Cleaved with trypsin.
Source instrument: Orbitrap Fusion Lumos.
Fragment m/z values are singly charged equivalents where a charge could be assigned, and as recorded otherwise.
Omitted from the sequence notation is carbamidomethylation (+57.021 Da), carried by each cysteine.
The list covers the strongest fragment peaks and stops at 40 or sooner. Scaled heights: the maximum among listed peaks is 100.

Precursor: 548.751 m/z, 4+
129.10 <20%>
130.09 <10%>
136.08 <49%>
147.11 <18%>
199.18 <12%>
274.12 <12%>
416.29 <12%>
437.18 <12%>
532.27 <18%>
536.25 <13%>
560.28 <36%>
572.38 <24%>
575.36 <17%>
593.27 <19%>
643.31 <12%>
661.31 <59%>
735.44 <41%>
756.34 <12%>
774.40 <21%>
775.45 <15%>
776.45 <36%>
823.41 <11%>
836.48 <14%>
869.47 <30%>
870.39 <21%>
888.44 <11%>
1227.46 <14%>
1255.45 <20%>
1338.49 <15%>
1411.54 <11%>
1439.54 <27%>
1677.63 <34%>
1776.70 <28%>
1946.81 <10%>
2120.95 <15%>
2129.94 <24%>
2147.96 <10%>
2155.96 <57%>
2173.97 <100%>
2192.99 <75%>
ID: ADIDYNTSEAHTTYGVIGVK + a calcium ion in place of two protons (+37.947 Da) (site open) (prob. 0.40)
Peak assignments: y1-18 = 129.10, y1-17 = 130.09, imm(Y) = 136.08, y1 = 147.11, y4 = 416.29, y6 = 572.38, y7 = 735.44, y8 = 836.48, a11 = 1227.46, b11 = 1255.45, b12-18 = 1338.49, b13-18 = 1439.54, b15 = 1677.63, b16 = 1776.70, b18 = 1946.81, y19 = 2120.95